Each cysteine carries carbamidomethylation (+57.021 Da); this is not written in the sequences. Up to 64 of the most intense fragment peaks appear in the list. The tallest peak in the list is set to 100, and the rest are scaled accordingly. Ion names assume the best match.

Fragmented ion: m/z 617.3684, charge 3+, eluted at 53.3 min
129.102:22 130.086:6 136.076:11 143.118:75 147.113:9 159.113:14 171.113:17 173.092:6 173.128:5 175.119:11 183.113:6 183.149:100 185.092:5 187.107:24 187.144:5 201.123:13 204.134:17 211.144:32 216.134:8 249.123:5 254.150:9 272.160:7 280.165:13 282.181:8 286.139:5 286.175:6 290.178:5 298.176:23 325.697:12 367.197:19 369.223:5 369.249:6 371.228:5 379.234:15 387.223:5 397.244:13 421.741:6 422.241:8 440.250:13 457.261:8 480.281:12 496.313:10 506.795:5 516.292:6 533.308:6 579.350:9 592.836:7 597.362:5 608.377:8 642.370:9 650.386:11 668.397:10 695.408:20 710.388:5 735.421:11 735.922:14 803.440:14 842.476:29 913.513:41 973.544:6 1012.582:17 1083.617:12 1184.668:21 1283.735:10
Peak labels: 147.113 = y1 +K, 204.134 = y2 +G, 367.197 = y3 +Y, 480.281 = y4 +L, 608.377 = y5 +K, 695.408 = y6 +S, 842.476 = y7 +F, 421.741 = y7²⁺, 913.513 = y8 +A, 457.261 = y8²⁺, 1012.582 = y9 +V, 506.795 = y9²⁺, 1083.617 = y10 +A, 1184.668 = y11 +T, 592.836 = y11²⁺, 1283.735 = y12 +V, 642.370 = y12²⁺, 735.421 = y14²⁺ +SV, 171.113 = b2 +GI, 129.102 = y1-H2O, 130.086 = y1-NH3, 187.107 = y2-NH3, 533.308 = y10-H2O²⁺, 143.118 = a2, 173.092 = internal-TA, 173.128 = internal-IS-CO, 183.113 = internal-IS-H2O, 183.149 = internal-IP-CO, 201.123 = internal-IS, 211.144 = internal-IP, 216.134 = internal-SK, 254.150 = internal-VTA-H2O, 272.160 = internal-VTA, 280.165 = internal-PIS-H2O, 286.175 = internal-SVV, 298.176 = internal-PIS, 371.228 = internal-VVTA, 387.223 = internal-SVVT, 397.244 = internal-PISV, 496.313 = internal-PISVV, 597.362 = internal-PISVVT, 136.076 = imm Y, 735.922 = y14²⁺ isotope
Best candidate: GIPISVVTAVAFSKLYGK (almost certain, 99%)
Molecular formula: C88H144N20O23
Monoisotopic mass: 1849.0713 Da
Backbone bonds with an ion: 14 of 17
Precursor neutral mass: 1849.083 Da
Order not shown by the fragments: G1-I2, P3-I4, S5-V6

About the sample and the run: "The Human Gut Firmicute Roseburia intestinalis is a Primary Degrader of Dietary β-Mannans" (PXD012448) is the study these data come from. Sample origin: Roseburia intestinalis L1-82. The sample: strain: L1-82; genome: PRJNA30005; medium: YCFA with 0.5% glucose; time: mid-exponential phase. Digestion: trypsin. Which instrument and fragmentation? Q Exactive and HCD.